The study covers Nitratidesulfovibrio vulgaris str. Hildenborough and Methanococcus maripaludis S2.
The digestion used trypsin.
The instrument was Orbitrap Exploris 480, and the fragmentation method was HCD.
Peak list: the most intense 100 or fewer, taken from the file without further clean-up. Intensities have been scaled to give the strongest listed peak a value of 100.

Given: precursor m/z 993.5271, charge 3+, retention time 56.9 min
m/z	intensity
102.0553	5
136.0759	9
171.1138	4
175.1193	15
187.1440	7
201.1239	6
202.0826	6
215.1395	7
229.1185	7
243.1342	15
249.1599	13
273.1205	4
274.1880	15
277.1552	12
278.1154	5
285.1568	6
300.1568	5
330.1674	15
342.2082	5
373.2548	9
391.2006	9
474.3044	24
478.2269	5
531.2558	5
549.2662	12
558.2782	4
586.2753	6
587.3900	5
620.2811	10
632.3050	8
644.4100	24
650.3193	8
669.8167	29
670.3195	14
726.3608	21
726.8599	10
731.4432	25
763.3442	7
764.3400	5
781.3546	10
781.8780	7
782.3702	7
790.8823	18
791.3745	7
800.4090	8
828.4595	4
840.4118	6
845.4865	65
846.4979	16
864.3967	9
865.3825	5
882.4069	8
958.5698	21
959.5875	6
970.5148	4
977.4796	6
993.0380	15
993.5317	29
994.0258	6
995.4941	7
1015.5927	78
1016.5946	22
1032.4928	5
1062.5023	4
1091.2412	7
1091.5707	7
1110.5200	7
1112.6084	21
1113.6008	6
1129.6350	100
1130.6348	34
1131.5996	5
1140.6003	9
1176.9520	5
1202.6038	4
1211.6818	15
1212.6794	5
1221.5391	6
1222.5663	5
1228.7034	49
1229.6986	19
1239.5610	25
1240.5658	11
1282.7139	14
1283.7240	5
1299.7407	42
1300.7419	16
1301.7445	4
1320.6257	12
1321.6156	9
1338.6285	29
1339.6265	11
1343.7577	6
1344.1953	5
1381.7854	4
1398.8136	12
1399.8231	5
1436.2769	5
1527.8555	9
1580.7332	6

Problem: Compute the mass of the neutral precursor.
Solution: Computed: 2977.559 Da. Method: (m/z − 1.00728) × 3.

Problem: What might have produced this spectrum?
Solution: IYNSATMTLDEVIEVAVNGINSGLTVVR (confident, 99%)

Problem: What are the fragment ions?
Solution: E immonium 102.0553, Y immonium 136.0759, int VA 171.1138, y1 175.1193, int TL-CO 187.1440, int TV 201.1239, int NS 202.0826, int TL 215.1395, int LD 229.1185, int IE 243.1342, a2 249.1599, int NSA 273.1205, y2 274.1880, b2 277.1552, int YN 278.1154, int AVN 285.1568, int EVA 300.1568, int TLD 330.1674, y3 373.2548, b3 391.2006, y4 474.3044, b4 478.2269, b5-H2O 531.2558, b5 549.2662, y5 587.3900, b6-H2O 632.3050, y6 644.4100, b6 650.3193, y7 731.4432, b7-H2O 763.3442, b7 781.3546, y8-NH3 828.4595, y8 845.4865, b8-H2O 864.3967, b8-NH3 865.3825, b8 882.4069, y9 958.5698, b9-H2O 977.4796, b9 995.4941, y10 1015.5927, y10 13C 1016.5946, b10 1110.5200, y11-NH3 1112.6084, y11 1129.6350, y11 13C 1130.6348, y12-NH3 1211.6818, y12-NH3 13C 1212.6794, b11-H2O 1221.5391, y12 1228.7034, y12 13C 1229.6986, b11 1239.5610, b11 13C 1240.5658, y13-NH3 1282.7139, y13-NH3 13C 1283.7240, y13 1299.7407, y13 13C 1300.7419, y13 13C2 1301.7445, b12-H2O 1320.6257, b12 1338.6285, b12 13C 1339.6265, y14-NH3 1381.7854, y14 1398.8136, y14 13C 1399.8231, y15 1527.8555

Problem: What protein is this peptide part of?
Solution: Precorrin-4 C11-methyltransferase (cbiF, Q6LWP7, Methanococcus maripaludis), residues 52 to 79.

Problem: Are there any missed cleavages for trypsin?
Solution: No missed sites.